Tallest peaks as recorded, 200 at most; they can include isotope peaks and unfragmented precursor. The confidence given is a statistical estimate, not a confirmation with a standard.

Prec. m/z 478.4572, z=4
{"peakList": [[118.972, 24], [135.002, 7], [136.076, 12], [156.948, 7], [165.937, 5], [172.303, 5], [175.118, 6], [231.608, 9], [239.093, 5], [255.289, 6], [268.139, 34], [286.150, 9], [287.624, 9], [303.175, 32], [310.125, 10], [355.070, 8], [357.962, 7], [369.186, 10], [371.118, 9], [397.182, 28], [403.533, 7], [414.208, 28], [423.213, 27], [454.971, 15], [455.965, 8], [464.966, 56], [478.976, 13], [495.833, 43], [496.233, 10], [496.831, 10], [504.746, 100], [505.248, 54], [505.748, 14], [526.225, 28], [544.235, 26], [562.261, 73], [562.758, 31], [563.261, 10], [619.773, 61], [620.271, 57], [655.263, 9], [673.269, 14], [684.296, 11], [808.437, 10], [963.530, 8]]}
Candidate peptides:
1. EREEEDDYRQEEQR: 99%
PTMs: none | Formula: C75H115N25O34 | Share of listed intensity explained: 70% | Bond coverage: 8 of 13 | Protein: Cell surface A33 antigen (GPA33, Q99795) | Species: Homo sapiens | Neutral mass: 1909.800 Da
Assigned peaks: 175.118 y1; 303.175 y2; 423.213 y6^2; 504.746 y7^2; 562.261 y8^2; 619.773 y9^2; 684.296 y10^2; 286.150 b2; 544.235 b4; 673.269 b5; 414.208 y3-H2O; 496.233 y7-NH3^2; 268.139 b2-H2O; 397.182 b3-H2O; 526.225 b4-H2O; 655.263 b5-H2O; 136.076 imm Y; 505.248 y7^2+i; 505.748 y7^2+2i; 562.758 y8^2+i; 563.261 y8^2+2i; 620.271 y9^2+i

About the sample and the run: The sample analysed here came from Homo sapiens. The digesting enzyme was trypsin. Fragmentation was carried out by HCD.